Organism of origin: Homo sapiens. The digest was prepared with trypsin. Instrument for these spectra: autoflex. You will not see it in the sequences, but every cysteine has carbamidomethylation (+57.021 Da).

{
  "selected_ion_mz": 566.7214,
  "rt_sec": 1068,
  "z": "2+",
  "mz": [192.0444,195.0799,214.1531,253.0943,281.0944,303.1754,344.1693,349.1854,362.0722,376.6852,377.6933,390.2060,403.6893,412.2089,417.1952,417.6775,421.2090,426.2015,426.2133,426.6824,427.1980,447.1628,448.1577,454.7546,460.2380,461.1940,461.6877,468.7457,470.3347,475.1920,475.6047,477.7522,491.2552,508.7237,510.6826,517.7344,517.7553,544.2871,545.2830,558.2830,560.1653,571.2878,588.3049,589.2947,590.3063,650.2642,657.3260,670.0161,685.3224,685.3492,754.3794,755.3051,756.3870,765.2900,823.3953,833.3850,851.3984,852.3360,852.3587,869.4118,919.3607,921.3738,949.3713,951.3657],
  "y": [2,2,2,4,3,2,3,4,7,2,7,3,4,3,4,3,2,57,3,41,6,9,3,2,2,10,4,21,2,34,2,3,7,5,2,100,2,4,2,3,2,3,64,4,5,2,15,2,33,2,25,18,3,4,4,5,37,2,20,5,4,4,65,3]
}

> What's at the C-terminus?
R, that is, arginine.

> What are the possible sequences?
{"LS(+79.97)PS(+79.97)PTSQR": "99%"}

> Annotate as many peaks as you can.
a2	253.0943
y2	303.1754
y7-98(2+)	377.6933
y3	390.2060
y7-18(2+)	417.6775
y7(2+)	426.6824
b4-98	447.1628
y8-98(2+)	461.1940
y4	491.2552
p-98(2+)	517.7344
y5-17	571.2878
y5	588.3049
y6-98	657.3260
y7-98	754.3794
y6	755.3051
y7	852.3587
y8-98	921.3738

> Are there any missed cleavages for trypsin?
It has none.